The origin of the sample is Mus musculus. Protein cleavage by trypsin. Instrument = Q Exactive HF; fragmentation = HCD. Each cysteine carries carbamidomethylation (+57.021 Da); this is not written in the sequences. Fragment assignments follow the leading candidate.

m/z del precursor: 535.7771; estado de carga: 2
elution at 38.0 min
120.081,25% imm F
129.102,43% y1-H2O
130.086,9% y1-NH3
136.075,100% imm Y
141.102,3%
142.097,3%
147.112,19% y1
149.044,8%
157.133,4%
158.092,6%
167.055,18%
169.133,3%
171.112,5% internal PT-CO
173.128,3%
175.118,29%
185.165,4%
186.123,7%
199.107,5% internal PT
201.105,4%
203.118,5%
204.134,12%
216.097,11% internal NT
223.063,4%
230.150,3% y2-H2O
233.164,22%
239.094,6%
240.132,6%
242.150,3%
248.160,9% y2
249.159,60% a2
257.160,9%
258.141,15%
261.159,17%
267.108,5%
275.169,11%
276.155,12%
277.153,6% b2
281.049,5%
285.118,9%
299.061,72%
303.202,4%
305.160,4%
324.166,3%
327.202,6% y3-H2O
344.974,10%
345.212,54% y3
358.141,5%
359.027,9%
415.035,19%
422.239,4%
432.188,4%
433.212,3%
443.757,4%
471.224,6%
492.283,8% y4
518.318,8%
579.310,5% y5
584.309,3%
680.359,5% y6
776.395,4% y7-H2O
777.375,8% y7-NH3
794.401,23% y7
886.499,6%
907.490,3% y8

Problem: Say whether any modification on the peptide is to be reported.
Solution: None to report.

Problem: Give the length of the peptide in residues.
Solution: 9 amino acid residues.

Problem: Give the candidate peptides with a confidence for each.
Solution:
1. YINTSFPTK (99%)

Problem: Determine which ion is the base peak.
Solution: Peak m/z 136.075 -> imm Y: the immonium ion of tyrosine.